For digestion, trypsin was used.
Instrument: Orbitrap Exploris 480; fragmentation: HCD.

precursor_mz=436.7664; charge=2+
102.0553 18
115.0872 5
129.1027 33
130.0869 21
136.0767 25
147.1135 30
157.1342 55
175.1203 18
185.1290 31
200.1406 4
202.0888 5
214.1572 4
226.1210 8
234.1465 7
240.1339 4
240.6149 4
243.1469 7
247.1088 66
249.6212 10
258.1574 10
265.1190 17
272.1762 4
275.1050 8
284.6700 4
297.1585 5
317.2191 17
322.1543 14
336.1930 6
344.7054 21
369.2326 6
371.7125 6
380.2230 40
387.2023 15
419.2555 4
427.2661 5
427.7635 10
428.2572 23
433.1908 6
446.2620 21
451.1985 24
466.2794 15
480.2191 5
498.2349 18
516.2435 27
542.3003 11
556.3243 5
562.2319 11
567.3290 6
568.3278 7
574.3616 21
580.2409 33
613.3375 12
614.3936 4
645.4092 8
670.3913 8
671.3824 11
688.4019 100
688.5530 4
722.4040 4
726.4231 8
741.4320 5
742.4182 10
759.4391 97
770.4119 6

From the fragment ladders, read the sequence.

The precursor ion at m/z 436.7664 carries charge 2+, so its neutral mass is 871.518 Da.

y ladder from the C-terminus, baseline water + proton = 19.018:
y1 147.1135: +128.0957 = K
y3 317.2191: +170.1056 = a mass that would fit A + V, or G + L/I
y4 446.2620: +129.0429 = E
y5 574.3616: +128.0996 = K
y6 688.4019: +114.0403 = N
y7 759.4391: +71.0372 = A
Taking the last y ion from MH+ leaves 113.09 = L/I

b series, N-terminal end first, starting from the mass of a proton (1.007):
b2 185.1290: +184.1217 = a mass that would fit A + L/I
b4 427.2661: +242.1371 = a mass that would fit E + L/I, or K + N
b? 613.3375: +186.0714 = a mass that would fit W, or A + D, or E + G
b? 726.4231: +113.0856 = L/I
What is left from the last b ion to MH+ less water: 128.09 = K

Between the cleavages of b 613.3375 and y 317.2191, by the precursor mass: 57.02 = G

The peptide assignment is LANKEGLK, for which the calculated mass is 871.513 Da. The mass differences alone cannot distinguish L from I.

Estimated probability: 99%
Assigned peaks:
- y1, 147.1135
- y3, 317.2191
- y4, 446.2620
- y5, 574.3616
- y6, 688.4019
- y6 2+, 344.7054
- y7, 759.4391
- y7 2+, 380.2230
- b2, 185.1290
- b4, 427.2661
- b6, 613.3375
- b7, 726.4231
- y1-H2O, 129.1027
- y1-NH3, 130.0869
- y6-H2O, 670.3913
- y6-NH3, 671.3824
- y6-NH3 2+, 336.1930
- y7-H2O, 741.4320
- y7-NH3, 742.4182
- y7-NH3 2+, 371.7125
- a2, 157.1342
- parent-H2O 2+, 427.7635
- parent-NH3 2+, 428.2572
- int. NK, 243.1469
- imm E, 102.0553